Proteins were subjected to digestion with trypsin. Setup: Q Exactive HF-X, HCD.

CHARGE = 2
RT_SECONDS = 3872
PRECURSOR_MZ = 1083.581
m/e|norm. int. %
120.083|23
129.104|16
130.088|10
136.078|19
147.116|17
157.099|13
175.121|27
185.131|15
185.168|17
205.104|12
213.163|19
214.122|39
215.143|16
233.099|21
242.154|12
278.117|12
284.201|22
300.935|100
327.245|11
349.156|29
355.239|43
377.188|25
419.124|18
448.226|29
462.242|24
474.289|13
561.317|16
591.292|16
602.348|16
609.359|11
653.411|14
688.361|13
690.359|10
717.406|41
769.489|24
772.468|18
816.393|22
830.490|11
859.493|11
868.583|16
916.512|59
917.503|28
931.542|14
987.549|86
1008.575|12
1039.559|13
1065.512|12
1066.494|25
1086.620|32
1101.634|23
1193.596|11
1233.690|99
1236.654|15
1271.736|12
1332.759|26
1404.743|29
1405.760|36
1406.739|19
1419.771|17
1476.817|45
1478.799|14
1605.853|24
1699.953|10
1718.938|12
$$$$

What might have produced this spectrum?
* VNYALEGSVFVAGSAVQWLR, 99%

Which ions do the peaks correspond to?
120.083 = immonium F | 136.078 = immonium Y | 175.121 = y1 | 185.131 = internal-AL | 214.122 = b2 | 278.117 = internal-NY | 349.156 = internal-NYA | 377.188 = b3 | 448.226 = b4 | 462.242 = internal-NYAL | 474.289 = y3 | 561.317 = b5 | 602.348 = y4 | 690.359 = b6 | 816.393 = b8-H2O | 859.493 = y7 | 916.512 = y8 | 987.549 = y9 | 1086.620 = y10 | 1233.690 = y11 | 1332.759 = y12 | 1476.817 = y14 | 1605.853 = y15 | 1718.938 = y16

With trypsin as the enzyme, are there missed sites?
Zero.

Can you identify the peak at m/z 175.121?
Ion y1 is the peak at m/z 175.121: the last residue (R), charge 1+.